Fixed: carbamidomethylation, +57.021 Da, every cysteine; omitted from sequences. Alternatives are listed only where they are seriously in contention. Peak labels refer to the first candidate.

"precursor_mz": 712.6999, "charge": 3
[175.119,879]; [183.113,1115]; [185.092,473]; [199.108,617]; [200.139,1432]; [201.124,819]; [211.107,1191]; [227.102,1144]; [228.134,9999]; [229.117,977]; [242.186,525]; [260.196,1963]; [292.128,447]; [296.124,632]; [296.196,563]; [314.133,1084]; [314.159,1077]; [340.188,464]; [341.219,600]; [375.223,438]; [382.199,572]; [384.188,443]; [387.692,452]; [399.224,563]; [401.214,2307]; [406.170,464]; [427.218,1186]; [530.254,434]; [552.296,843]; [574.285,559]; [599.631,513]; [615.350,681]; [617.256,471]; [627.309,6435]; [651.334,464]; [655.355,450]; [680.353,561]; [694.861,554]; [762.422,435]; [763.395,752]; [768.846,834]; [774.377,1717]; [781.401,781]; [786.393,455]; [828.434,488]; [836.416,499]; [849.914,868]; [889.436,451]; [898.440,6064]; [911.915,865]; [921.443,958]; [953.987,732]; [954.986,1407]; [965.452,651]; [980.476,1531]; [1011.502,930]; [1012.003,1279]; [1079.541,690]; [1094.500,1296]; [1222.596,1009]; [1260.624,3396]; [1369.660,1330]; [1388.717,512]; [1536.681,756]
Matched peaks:
260.196  y2 +IK
375.223  y3 +D
651.334  y5 +FE
836.416  y7 +NA
965.452  y8 +E
1094.500  y9 +E
1222.596  y10 +K
1369.660  y11 +F
849.914  y14 2+ +SEI
898.440  y15 2+ +P
954.986  y16 2+ +I
1012.003  y17 2+ +N
228.134  b2 +IN
341.219  b3 +I
242.186  y2-H2O
889.436  y15-H2O 2+
211.107  b2-NH3
200.139  a2
185.092  PS internal
201.124  DI-CO internal
229.117  DI internal
296.124  PSE-H2O internal
314.133  PSE internal
427.218  IPSE internal
574.285  PSEIF internal
What it could be:
- INIPSEIFKEENAFEDIK, 99%
Modified residues: none | Matched intensity: 50% | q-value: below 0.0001 | Source protein: Uncharacterized protein aq_1439 (aq_1439, O67428) | Position in protein: 173-190 | Residues whose order the peaks leave open: S5-I7, N12-A13, F14-E15, I17-K18
Probably co-isolated: HIMGIQTLEPEDECLVGHMFYVAR (4+), giving y1 175.119, b5 552.296, y5 655.355, b6 680.353, b7 781.401, y6 786.393, y8 980.476, y9 1079.541

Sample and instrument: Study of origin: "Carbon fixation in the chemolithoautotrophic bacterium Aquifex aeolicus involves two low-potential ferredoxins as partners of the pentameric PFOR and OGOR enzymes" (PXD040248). This one is from Aquifex aeolicus. Sample details: strain: VF5; material: cells; medium: SME mineral medium with thiosulfate under H2/CO2; time: late exponential phase; extract: total protein extract (5% SDS), S-Trap digestion. Enzyme: trypsin. Fragmentation was carried out by HCD, with Q Exactive as the instrument.